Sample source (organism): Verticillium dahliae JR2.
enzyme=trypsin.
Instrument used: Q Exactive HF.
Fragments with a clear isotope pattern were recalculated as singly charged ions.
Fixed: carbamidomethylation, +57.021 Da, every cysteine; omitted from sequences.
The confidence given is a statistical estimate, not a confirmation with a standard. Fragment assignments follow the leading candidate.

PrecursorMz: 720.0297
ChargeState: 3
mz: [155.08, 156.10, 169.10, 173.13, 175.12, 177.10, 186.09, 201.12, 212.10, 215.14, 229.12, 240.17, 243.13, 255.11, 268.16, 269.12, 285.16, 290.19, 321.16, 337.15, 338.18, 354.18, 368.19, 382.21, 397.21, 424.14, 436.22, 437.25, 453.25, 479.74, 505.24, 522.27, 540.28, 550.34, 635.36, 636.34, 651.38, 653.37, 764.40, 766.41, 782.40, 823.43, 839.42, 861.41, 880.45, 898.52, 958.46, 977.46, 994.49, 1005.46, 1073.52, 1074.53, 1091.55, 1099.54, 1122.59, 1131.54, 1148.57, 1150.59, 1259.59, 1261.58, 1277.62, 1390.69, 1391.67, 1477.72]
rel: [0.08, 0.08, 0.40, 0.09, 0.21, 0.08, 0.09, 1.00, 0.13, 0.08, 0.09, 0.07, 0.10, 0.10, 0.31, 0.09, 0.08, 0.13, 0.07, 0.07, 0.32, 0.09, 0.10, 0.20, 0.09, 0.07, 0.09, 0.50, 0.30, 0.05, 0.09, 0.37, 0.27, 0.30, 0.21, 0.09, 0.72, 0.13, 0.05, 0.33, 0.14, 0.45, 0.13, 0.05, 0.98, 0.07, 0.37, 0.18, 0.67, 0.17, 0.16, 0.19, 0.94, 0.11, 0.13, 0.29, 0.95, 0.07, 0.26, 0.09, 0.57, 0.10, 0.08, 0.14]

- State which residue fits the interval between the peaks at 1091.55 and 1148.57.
  Gap of 57.02 observed, consistent with residue mass 57.02 for glycine (G).

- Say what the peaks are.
  175.12 is y1 +R, 338.18 is y2 +Y, 437.25 is y3 +V, 550.34 is y4 +I, 651.38 is y5 +T, 766.41 is y6 +D, 823.43 is y7 +G, 880.45 is y8 +G, 994.49 is y9 +N, 1091.55 is y10 +P, 1148.57 is y11 +G, 1277.62 is y12 +E, 1390.69 is y13 +I, 1477.72 is y14 +S, 229.12 is b2 +DI, 397.21 is b4 +PA, 321.16 is y2-NH3, 977.46 is y9-NH3, 1074.53 is y10-NH3, 1131.54 is y11-NH3, 1259.59 is y12-H2O, 201.12 is a2, 155.08 is int. GP, 169.10 is int. PA, 186.09 is int. NA, 212.10 is int. PN, 215.14 is int. TI, 243.13 is int. IE, 268.16 is int. PAV, 269.12 is int. GPN, 285.16 is int. AVN, 382.21 is int. PAVN, 453.25 is int. PAVNA, 540.28 is int. PAVNAS

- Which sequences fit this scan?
  DIPAVNASIEGPNGGDTIVYR
Confidence: secure, 99%

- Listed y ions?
  y1, y2, y3, y4, y5, y6, y7, y8, y9, y10, y11, y12, y13 and y14.